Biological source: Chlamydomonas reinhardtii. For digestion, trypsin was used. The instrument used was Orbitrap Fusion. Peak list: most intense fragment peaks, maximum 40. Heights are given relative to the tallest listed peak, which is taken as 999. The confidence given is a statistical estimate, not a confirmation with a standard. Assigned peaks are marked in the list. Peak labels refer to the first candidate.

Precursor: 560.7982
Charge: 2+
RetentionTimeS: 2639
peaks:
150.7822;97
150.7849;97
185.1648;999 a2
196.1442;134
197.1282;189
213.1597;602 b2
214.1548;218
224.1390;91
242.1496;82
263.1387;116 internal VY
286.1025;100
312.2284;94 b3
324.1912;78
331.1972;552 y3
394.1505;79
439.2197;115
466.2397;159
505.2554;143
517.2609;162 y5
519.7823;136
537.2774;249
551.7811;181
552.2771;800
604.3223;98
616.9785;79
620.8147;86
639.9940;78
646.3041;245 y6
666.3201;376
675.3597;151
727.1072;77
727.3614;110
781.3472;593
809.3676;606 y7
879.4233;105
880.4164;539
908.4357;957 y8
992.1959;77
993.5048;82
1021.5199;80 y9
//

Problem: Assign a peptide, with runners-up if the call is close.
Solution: VIVYEGEPSK [99%]

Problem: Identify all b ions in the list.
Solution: b2 and b3.